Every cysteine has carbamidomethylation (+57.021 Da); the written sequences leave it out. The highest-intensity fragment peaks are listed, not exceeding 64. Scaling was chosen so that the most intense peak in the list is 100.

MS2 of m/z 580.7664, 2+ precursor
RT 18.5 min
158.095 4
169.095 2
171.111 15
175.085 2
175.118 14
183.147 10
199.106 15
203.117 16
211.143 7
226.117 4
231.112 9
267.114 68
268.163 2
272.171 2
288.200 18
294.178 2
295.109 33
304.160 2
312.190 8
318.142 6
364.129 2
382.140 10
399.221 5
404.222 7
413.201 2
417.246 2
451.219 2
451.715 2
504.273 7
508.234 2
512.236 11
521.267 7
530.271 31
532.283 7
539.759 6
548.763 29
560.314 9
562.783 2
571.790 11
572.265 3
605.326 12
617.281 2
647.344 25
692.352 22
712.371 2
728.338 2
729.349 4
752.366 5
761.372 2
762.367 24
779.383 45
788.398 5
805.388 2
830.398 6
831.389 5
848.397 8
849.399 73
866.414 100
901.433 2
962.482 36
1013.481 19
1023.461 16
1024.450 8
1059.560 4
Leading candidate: M(+15.99)FSSSTSEIR
Match confidence: 0.99
Mods: oxidation on M1
Monoisotopic mass: 1159.5179 Da
Mass error: +0.3 ppm
Intensity explained: 49%
Cleavages seen: 9 of 9
Protein's organism: Homo sapiens
Precursor neutral mass: 1159.518 Da
Residues whose order the peaks leave open: none
Explained peaks:
- y1, 175.118
- b2-CH4SO, 231.112
- a2, 267.114
- y2, 288.200
- b2, 295.109
- b3-CH4SO, 318.142
- b3-H2O, 364.129
- b3, 382.140
- y3, 417.246
- y4, 504.273
- p-CH4SO^2, 548.763
- y5, 605.326
- y6, 692.352
- y7-H2O, 761.372
- y7, 779.383
- y8-H2O, 848.397
- y8, 866.414
- y9, 1013.481
Likely co-fragmented peptide: TPLSDSGVTQR (2+, m/z 580.80): b2 199.106, b3 312.190, b4 399.221, y3 404.222, y5 560.314, y6 647.344, y7 762.367, y8 849.399, y9 962.482

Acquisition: In terms of species, the sample is from Homo sapiens. Recorded for this sample: run type: fraction series; strain: Jurkat; material: cell lysate; extract: ubiquitinated peptides (COFRADIC enrichment); method: Q Exactive. Fragmentation: HCD.